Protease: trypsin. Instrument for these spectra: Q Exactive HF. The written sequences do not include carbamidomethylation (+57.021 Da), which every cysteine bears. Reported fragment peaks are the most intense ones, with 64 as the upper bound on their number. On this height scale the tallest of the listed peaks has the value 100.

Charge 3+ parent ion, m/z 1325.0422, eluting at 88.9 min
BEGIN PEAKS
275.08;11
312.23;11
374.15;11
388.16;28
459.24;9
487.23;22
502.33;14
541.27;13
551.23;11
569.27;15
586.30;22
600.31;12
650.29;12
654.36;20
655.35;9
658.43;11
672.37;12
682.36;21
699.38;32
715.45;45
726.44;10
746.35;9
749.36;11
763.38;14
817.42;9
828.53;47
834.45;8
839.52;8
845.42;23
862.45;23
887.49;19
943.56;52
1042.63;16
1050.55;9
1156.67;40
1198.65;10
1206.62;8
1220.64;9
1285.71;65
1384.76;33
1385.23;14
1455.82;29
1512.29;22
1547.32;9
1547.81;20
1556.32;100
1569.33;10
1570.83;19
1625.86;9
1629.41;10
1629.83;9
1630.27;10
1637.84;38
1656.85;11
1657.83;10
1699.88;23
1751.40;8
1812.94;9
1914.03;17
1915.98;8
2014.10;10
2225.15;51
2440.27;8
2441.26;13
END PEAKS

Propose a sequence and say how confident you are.
IVVCNLYPFVNTISKPDVTIEDAVENVDIGGVTLLR [99%]

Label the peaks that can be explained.
502.33 is y4, 658.43 is y6, 715.45 is y7, 828.53 is y8, 943.56 is y9, 1042.63 is y10, 1156.67 is y11, 1285.71 is y12, 1384.76 is y13, 1455.82 is y14, 1570.83 is y15, 1699.88 is y16, 1812.94 is y17, 1914.03 is y18, 2225.15 is y21, 2440.27 is y23, 1220.64 is y23^2+, 1556.32 is y29^2+, 1637.84 is y30^2+, 1751.40 is y32^2+, 312.23 is b3, 586.30 is b5, 699.38 is b6, 862.45 is b7, 1629.83 is b29^2+, 1547.32 is y29-18^2+, 1547.81 is y29-17^2+, 569.27 is b5-17, 682.36 is b6-17, 845.42 is b7-17, 275.08 is internal CN, 374.15 is internal VCN, 388.16 is internal CNL, 487.23 is internal VCNL, 551.23 is internal CNLY, 672.37 is internal PFVNTI, 2441.26 is y23 isotope

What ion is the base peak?
Assignment for m/z 1556.32: y29^2+, i.e. the last 29 residues (PFVNTISKPDVTIEDAVENVDIGGVTLLR), charge 2+.

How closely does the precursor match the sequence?
Referenced to the computed m/z of 1325.0379, the error is +3.3 ppm.